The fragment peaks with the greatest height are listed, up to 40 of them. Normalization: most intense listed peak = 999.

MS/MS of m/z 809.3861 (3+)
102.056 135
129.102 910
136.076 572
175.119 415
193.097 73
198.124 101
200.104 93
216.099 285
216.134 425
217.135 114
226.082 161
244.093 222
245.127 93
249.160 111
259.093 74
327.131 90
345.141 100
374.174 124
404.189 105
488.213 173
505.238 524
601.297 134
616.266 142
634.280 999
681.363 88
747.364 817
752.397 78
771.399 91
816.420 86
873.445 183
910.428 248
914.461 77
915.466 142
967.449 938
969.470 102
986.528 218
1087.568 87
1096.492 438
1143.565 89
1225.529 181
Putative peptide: SKPFENLGITNEEGYIETNDR
How sure: 99%
Molecular formula: C104H160N28O39
Monoisotopic mass: 2425.1397 Da
Error: -1.3 ppm
Explained intensity: 81%
Protein: Thioredoxin reductase (trxB, P80880)
Residues: 245-265
Observed mass: 2425.136 Da
Specificity: one end was not made by the enzyme
Order not shown by the fragments: S1-K2, P3-L7, T10-N11, N19-D20
Assignments: 102.056 -> imm E, 136.076 -> imm Y, 175.119 -> y_1, 198.124 -> b_2-H2O, 216.099 -> internal-TN, 216.134 -> b_2, 217.135 -> internal-PF-CO, 226.082 -> internal-EN-H2O, 244.093 -> internal-EN, 245.127 -> internal-PF, 259.093 -> internal-EE, 327.131 -> internal-TNE-H2O, 345.141 -> internal-TNE, 374.174 -> internal-PFE, 404.189 -> y_3, 488.213 -> y_4-NH3, 505.238 -> y_4, 601.297 -> internal-PFENL, 616.266 -> y_5-H2O, 634.280 -> y_5, 747.364 -> y_6, 816.420 -> b_7, 873.445 -> b_8, 910.428 -> y_7, 967.449 -> y_8, 986.528 -> b_9, 1096.492 -> y_9, 1225.529 -> y_10

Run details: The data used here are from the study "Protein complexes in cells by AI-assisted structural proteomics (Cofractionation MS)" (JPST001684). This one is from Bacillus subtilis subsp. subtilis str. 168. Sample conditions: strain: 168. The protease here was trypsin. Data were collected on Q Exactive.